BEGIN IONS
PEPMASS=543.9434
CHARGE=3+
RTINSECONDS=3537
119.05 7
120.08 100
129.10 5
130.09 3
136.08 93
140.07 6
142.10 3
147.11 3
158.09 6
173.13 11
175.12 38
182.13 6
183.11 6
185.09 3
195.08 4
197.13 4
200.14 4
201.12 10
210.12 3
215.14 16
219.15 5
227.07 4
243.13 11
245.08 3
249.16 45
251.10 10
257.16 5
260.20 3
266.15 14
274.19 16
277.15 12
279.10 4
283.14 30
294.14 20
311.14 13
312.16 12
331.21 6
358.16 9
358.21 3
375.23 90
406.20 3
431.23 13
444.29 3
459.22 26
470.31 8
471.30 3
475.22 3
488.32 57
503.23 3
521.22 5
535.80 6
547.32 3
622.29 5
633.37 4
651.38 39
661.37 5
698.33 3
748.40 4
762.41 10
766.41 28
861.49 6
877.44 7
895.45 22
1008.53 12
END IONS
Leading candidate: (-17.03)-QTVFYLEDYLTVR - confident, 99%
Molecular formula: C77H112N16O23
Calculated mass: 1628.8086 Da
Mass error: -0.2 ppm
Protein's organism: Homo sapiens
Explained peaks: y1 175.12; y2 274.19; y3 375.23; y4 488.32; y5 651.38; y6 766.41; y7 895.45; y8 1008.53; b3 312.16; b4 459.22; b5 622.29; y1-NH3 158.09; y2-NH3 257.16; y3-NH3 358.21; y4-H2O 470.31; y5-H2O 633.37; y6-H2O 748.40; y7-H2O 877.44; b2-H2O 195.08; b3-H2O 294.14; a2 185.09; a4 431.23; int TV-CO 173.13; int TV-H2O 183.11; int LT-H2O 197.13; int TV 201.12; int LT 215.14; int ED-H2O 227.07; int LE 243.13; int ED 245.08; int YL-CO 249.16; int DY-CO 251.10; int YL 277.15; int DY 279.10; int FY-CO 283.14; int FY 311.14; int LED 358.16; int YLE 406.20; int YLED 521.22; immonium F 120.08; immonium Y 136.08

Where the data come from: Sample organism: Homo sapiens. The protease used was trypsin. MS2 fragmentation method: HCD.